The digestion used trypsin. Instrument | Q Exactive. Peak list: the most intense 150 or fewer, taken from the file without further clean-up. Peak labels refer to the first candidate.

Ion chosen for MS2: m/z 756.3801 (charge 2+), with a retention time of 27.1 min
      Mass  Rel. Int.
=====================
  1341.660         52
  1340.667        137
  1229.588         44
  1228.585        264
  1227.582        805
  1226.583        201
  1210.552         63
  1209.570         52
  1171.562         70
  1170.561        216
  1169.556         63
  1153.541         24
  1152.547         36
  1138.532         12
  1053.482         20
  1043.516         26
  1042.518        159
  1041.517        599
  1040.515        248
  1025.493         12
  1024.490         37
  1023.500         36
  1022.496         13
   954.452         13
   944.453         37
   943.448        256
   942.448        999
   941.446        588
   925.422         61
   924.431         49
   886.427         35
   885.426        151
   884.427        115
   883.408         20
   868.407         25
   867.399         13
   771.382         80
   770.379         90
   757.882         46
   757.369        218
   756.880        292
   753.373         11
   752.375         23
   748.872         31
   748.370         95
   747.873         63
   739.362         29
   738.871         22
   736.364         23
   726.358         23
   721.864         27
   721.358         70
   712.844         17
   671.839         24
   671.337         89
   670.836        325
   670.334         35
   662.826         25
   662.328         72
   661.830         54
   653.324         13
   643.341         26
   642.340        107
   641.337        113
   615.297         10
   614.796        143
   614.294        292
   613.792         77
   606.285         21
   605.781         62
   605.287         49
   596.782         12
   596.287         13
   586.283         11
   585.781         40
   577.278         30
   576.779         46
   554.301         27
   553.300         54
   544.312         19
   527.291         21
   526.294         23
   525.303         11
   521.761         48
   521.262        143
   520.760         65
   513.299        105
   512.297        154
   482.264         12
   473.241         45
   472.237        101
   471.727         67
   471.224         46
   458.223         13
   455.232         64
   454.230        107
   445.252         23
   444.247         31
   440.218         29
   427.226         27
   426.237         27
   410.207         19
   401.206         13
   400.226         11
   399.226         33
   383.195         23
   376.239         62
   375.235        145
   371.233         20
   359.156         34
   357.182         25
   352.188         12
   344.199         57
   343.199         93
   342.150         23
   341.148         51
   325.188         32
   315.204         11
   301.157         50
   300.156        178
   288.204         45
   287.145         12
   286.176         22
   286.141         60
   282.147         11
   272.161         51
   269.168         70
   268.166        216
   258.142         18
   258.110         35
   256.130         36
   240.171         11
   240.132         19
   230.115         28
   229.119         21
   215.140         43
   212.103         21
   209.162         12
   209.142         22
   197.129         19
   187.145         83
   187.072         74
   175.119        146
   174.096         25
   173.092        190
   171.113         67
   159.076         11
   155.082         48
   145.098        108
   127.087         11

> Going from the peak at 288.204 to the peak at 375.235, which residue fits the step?
Delta = 87.031; match: serine (S) (residue mass 87.032).

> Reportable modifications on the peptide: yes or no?
Modifications to report: none.

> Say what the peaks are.
175.119 [y1]; 288.204 [y2]; 375.235 [y3]; 512.297 [y4]; 641.337 [y5]; 770.379 [y6]; 884.427 [y7]; 941.446 [y8]; 471.224 [y8(2+)]; 1040.515 [y9]; 520.760 [y9(2+)]; 1169.556 [y10]; 1226.583 [y11]; 613.792 [y11(2+)]; 670.334 [y12(2+)]; 173.092 [b2]; 286.176 [b3]; 343.199 [b4]; 472.237 [b5]; 752.375 [y6-H2O]; 867.399 [y7-NH3]; 1022.496 [y9-H2O]; 155.082 [b2-H2O]; 268.166 [b3-H2O]; 325.188 [b4-H2O]; 454.230 [b5-H2O]; 553.300 [b6-H2O]; 145.098 [a2]; 315.204 [a4]; 444.247 [a5]; 272.161 [int TIG]; 282.147 [int IGE-H2O]; 286.141 [int GEV]; 300.156 [int IGE]; 399.226 [int IGEV]; 401.206 [int TIGE]; 174.096 [b2 isotope]; 269.168 [b3-H2O isotope]; 287.145 [int GEV isotope]; 301.157 [int IGE isotope]; 376.239 [y3 isotope]; 400.226 [int IGEV isotope]; 455.232 [b5-H2O isotope]; 473.241 [b5 isotope]; 513.299 [y4 isotope]; 554.301 [b6-H2O isotope]; 753.373 [y6-H2O isotope]; 771.382 [y6 isotope]

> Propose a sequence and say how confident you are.
ATIGEVGNEEHSLR
ID confidence: very strong
Alternatives: none